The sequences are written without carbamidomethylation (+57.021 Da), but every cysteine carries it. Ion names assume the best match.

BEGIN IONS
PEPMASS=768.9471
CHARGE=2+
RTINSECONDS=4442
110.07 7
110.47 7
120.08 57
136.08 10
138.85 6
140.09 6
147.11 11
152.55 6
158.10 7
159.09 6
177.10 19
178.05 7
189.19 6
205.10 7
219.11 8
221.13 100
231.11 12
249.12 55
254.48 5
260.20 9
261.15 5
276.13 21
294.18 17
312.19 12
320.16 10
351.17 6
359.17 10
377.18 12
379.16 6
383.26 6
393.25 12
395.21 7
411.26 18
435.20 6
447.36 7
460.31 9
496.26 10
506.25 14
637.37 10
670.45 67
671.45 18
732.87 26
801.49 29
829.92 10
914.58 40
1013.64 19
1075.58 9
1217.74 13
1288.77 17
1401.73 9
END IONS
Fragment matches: 147.11 = y1 | 260.20 = y2 | 460.31 = y4 | 670.45 = y6 | 801.49 = y7 | 914.58 = y8 | 1013.64 = y9 | 1217.74 = y11 | 1288.77 = y12 | 249.12 = b2 | 320.16 = b3 | 377.18 = b4 | 231.11 = b2-H2O | 359.17 = b4-H2O | 506.25 = b5-H2O | 221.13 = a2 | 177.10 = internal-GF-CO | 205.10 = internal-GF | 219.11 = internal-FA | 276.13 = internal-FAG | 294.18 = internal-PLT-H2O | 312.19 = internal-PLT | 411.26 = internal-PLTV | 120.08 = immonium F
Leading candidate: TFAGFVLMPLTVIK (99%)
Formula: C75H121N15O17S; Error: +0.7 ppm; Protein: Mitochondrial glycine transporter (FUG_LOCUS580656, A0A4E9ENW0); Residues: 569-582; Species: Gibberella zeae; Neutral mass: 1535.880 Da; Residues whose order the peaks leave open: T1-F2, P9-L10, T11-V12

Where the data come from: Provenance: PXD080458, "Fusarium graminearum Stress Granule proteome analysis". The sample was sourced from Fusarium graminearum. Conditions of this sample: extract: stress granule-enriched fraction. Protein digestion was performed with trypsin. MS used: Q Exactive.